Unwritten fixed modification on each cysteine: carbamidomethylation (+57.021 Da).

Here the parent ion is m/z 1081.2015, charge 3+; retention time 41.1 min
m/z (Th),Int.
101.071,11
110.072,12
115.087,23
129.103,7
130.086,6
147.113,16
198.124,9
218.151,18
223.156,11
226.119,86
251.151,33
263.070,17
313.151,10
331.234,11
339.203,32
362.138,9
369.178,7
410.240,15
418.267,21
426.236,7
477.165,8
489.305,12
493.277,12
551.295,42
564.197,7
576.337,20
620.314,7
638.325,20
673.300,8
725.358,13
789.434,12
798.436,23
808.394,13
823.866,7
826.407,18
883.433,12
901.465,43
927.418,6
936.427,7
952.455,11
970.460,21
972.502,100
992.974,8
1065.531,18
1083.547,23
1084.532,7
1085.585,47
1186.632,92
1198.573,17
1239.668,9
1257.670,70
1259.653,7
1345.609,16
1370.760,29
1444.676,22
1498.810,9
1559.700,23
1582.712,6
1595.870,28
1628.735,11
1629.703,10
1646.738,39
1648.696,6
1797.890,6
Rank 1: HLSNVSSTGSIDM[Oxidation]VDSPQLATLADE[Dehydrated]VSASLAK
Est. probability: 45%
Runners-up: HLSNVSSTGSIDM[Oxidation]VDSPQLATLAD[Dehydrated]EVSASLAK (confidence 40%)
The peaks do not settle the modification site.
Protein match: Microtubule-associated protein tau (MAPT, P10636); Species: Homo sapiens; Measured neutral mass: 3240.583 Da
Interpreted peaks for the leading candidate:
- y_10, 972.502
- y_12, 1186.632
- internal PQ, 226.119
- y_13, 1257.670
- y_11, 1085.585
- y_9, 901.465
- b_5, 551.295
- b_16, 1646.738
- b_2, 251.151
- internal PQL, 339.203
- y_14, 1370.760
- y_16, 1595.870
- y_16^2, 798.436
- b_15, 1559.700
- b_11, 1083.547
- b_14, 1444.676
- b_10, 970.460
- y_4, 418.267
- y_6, 576.337
- b_6, 638.325
- b_8, 826.407
- y_2, 218.151
- b_11-H2O, 1065.531
- b_12, 1198.573
- internal DM[Oxidation], 263.070
- y_1, 147.113
- b_13, 1345.609
- internal PQLA, 410.240
- b_7, 725.358
- b_8-H2O, 808.394
- immonium H, 110.072
- b_9, 883.433
- y_5, 489.305
- y_16-H2O^2, 789.434
- b_16-H2O, 1628.735
- a_2, 223.156
- b_10-H2O, 952.455
- immonium Q, 101.071
- y_3, 331.234
- b_16-NH3, 1629.703
- internal SPQ, 313.151
- internal DM[Oxidation]V, 362.138
- y_13-H2O, 1239.668
- y_15, 1498.810
- internal PQ-CO, 198.124
- b_19^2, 992.974
- internal DM[Oxidation]VD, 477.165
- b_6-H2O, 620.314
- y_1-H2O, 129.103
- internal SPQL, 426.236
- b_18^2, 936.427
- b_16^2, 823.866
- internal E[Dehydrated]VSA, 369.178
- y_1-NH3, 130.086
- b_18-H2O^2, 927.418

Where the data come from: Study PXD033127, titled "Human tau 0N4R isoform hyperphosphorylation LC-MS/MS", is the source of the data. Organism of origin: Homo sapiens. Experimental condition: material: recombinant tau 0N4R protein; genotype: wild type tau; treatment: PKA then GSK-3beta phosphorylation. Digestion protease: trypsin. MS used: Q Exactive.